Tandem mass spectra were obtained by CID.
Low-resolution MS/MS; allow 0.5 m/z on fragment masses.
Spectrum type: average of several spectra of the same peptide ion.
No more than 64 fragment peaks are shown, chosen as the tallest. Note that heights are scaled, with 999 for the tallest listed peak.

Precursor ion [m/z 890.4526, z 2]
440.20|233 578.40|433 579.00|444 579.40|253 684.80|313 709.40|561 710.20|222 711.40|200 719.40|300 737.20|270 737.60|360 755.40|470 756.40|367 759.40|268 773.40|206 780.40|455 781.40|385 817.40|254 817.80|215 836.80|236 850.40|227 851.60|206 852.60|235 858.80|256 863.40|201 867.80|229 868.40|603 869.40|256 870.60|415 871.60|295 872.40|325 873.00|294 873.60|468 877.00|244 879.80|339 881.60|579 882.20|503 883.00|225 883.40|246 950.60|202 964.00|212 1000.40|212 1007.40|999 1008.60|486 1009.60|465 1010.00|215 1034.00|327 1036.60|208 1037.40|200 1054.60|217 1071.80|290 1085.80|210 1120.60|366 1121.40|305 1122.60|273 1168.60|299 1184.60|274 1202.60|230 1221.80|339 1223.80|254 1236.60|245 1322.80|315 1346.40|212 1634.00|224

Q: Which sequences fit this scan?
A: GTGELTTLLNAMC[+57.0215]TAVK
Confidence: 99%

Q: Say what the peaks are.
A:
y5: 578.40
y6: 709.40
y7: 780.40
y9: 1007.40
y10: 1120.60
y11: 1221.80
y12: 1322.80
b8: 773.40
b12: 1202.60
b5-H2O: 440.20
b8-H2O: 755.40
b11-NH3: 1054.60
b12-H2O: 1184.60
precursor-H2O++: 881.60
y9 isotope: 1008.60
y10 isotope: 1121.40

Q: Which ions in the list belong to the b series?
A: b8 and b12.

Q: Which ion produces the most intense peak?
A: What appears at m/z 1007.40 is y9, namely the last 9 residues (LNAMCTAVK), charge 1+.

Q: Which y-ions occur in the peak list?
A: y5, y6, y7, y9, y10, y11 and y12.

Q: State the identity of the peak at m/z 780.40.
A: m/z 780.40 is identified as y7, representing the last 7 residues (AMCTAVK), charge 1+.